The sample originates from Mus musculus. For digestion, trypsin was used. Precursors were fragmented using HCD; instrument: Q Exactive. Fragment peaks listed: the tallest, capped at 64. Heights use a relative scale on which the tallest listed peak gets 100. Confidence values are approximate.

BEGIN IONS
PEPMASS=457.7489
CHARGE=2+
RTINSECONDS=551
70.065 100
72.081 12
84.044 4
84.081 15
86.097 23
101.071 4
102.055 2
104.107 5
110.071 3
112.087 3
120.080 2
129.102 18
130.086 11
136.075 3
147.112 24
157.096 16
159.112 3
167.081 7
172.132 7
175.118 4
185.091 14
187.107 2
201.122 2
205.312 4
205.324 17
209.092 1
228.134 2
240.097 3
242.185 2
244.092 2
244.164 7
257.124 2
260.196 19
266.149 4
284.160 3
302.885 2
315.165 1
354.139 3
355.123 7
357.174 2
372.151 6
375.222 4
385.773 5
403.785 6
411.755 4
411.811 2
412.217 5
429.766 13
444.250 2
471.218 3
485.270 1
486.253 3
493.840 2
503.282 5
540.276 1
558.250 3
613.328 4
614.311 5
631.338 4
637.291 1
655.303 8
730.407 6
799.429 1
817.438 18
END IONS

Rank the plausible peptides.
SLNPQDIK
Probability: 99%

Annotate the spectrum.
70.065 [imm. P]; 147.112 [y1+]; 86.097 [imm. L/I]; 260.196 [y2+]; 129.102 [y1-H2O+]; 84.081 [imm. K-NH3]; 130.086 [y1-NH3+]; 655.303 [b6+]; 412.217 [b4+]; 503.282 [y4+]; 375.222 [y3+]; 84.044 [imm. Q-NH3]; 101.071 [imm. Q]; 486.253 [y4-NH3+]; 242.185 [y2-H2O+]; 244.092 [internal QD]; 228.134 [internal LN]; 201.122 [b2+]; 357.174 [internal QDI]; 315.165 [b3+]; 485.270 [y4-H2O+]; 637.291 [b6-H2O+]; 540.276 [b5+]

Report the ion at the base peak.
m/z 70.065 represents imm. P, namely the immonium ion of proline.